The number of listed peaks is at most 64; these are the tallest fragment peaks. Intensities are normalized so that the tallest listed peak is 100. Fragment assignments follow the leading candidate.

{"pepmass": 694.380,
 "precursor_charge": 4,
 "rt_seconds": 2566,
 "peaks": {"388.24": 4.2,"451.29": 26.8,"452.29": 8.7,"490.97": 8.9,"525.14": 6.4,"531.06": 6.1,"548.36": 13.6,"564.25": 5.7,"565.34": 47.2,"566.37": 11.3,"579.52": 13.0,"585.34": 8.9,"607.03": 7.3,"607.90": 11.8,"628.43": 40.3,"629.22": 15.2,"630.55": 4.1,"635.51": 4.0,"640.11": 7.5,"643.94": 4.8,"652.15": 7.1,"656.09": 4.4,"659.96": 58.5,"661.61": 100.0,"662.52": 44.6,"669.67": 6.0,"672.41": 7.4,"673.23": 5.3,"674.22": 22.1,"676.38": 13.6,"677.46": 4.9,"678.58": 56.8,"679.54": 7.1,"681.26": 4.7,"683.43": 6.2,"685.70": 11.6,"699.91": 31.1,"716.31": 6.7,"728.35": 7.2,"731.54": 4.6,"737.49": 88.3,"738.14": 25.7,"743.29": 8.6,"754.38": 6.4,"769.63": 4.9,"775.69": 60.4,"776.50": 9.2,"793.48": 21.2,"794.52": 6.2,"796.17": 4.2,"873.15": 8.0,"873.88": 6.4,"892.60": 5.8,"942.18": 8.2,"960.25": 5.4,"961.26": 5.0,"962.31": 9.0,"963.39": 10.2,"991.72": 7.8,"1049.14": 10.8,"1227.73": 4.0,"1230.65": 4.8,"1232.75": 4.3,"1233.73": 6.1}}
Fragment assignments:
y1	451.29
y2	565.34
y3	678.58
y4	793.48
y5	892.60
y13+++	743.29
b4++	490.97
b6++	607.90
b9++	796.17
b10+++	585.34
b11++	942.18
b11+++	628.43
b12++	991.72
b12+++	661.61
b13++	1049.14
b13+++	699.91
b14+++	737.49
b3 or y2-NH3	548.36
y1 isotope	452.29
y2 isotope	566.37
y3 isotope	679.54
y4 isotope	794.52
Best candidate: [TMTpro]-AGDK[TMTpro]PHM[Oxidation]QTYEVDLNK[TMTpro] (very strong)
PTMs: a TMTpro tag on the N-terminus, a TMTpro tag on K4, oxidation on M7 and a TMTpro tag on K16 | Theoretical neutral mass: 2773.4891 Da | Bond coverage: 10 of 15 | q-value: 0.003 | Species: Homo sapiens | Observed mass: 2773.491 Da | Order not shown by the fragments: A1-D3, P5-H6, M7-T9

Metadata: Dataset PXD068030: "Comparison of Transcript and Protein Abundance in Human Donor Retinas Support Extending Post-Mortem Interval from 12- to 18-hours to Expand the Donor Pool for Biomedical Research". Species: Homo sapiens. Recorded for this sample: material: retina (macular punch inferior to fovea); mixed in multiplex: post-mortem interval 12 h and 18 h, 7 donors; fraction: high pH fraction 27% acetonitrile. The protease here was trypsin. These are CID spectra acquired on Orbitrap Eclipse. Fragment tolerance: 0.5 m/z.